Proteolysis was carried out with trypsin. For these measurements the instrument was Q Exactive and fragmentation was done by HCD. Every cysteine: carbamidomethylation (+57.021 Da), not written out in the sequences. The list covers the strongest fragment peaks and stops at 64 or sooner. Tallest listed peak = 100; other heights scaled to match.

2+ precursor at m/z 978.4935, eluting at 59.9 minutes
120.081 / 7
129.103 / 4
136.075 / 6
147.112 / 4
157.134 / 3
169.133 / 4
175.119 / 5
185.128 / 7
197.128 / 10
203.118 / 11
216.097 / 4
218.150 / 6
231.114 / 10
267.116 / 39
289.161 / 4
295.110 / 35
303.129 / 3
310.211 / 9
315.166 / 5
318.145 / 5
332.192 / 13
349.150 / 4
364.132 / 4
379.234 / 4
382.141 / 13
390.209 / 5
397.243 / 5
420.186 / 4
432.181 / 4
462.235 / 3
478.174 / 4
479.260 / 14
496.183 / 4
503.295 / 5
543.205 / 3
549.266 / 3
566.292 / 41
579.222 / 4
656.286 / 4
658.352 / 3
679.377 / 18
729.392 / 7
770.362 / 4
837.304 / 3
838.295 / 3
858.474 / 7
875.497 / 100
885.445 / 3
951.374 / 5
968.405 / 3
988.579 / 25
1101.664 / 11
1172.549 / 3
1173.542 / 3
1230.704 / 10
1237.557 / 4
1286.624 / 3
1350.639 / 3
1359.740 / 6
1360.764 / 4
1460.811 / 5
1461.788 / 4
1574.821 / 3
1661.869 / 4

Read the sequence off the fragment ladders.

Precursor record: m/z 978.4935 | charge 2+ | neutral mass 1954.972 Da.

Reading the y ions from the C-terminus, with water plus a proton (19.018) as the start:
y1 147.112: +128.094 = K
y2 218.150: +71.038 = A
y3 332.192: +114.042 = N
y4 479.260: +147.068 = F
y5 566.292: +87.032 = S
y6 679.377: +113.085 = L/I
y8 875.497: +196.120 = a gap that may be P + V (this step gives no order)
y9 988.579: +113.082 = L/I
y10 1101.664: +113.085 = L/I
y11 1230.704: +129.040 = E
y12 1359.740: +129.036 = E
y 1661.869: +302.129 = residues not identified by this step
Between the last y ion and the whole peptide (MH+): 294.11 = a gap that may be F + M(+15.99), or M + Y (this step gives no order)

For the b series, read from the N-terminus and start from a proton (1.007):
b2 295.110: +294.103 = a gap that may be F + M(+15.99), or M + Y (this step gives no order)
b3 382.141: +87.031 = S
b4 496.183: +114.042 = N
b 968.405: +472.222 = residues not identified by this step

The complement of y 1359.740 lies 101.06 from b 496.183: T

What the steps support is <gap 294.103>SNTEELL<gap 196.120>LSFNAK; they leave the rest open. Each L may be isoleucine.

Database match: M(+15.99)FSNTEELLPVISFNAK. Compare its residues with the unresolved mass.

294.103: M(+15.99)F, 294.104 by calculation
196.120: PV, 196.121 by calculation
Calculated mass 1954.971 Da; observed 1954.972 Da.

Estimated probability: 0.99
Peak assignments:
mz,ion
875.497,y8
566.292,y5
267.116,a2
295.110,b2
988.579,y9
679.377,y6
479.260,y4
382.141,b3
332.192,y3
1101.664,y10
231.114,b2-CH4SO
1230.704,y11
197.128,internal PV
310.211,internal LPV
120.081,imm F
858.474,y8-NH3
218.150,y2
1359.740,y12
318.145,b3-CH4SO
315.166,y3-NH3
951.374,b8-NH3
397.243,internal PVIS
349.150,internal FSN
496.183,b4
420.186,internal SFNA
147.112,y1
129.103,y1-H2O
169.133,internal PV-CO
1661.869,y15
579.222,b5-H2O
216.097,internal NT
478.174,b4-H2O
364.132,b3-H2O
303.129,internal SNT
658.352,internal PVISFN
838.295,b7-NH3
549.266,y5-NH3
462.235,y4-NH3
968.405,b8
837.304,b7-H2O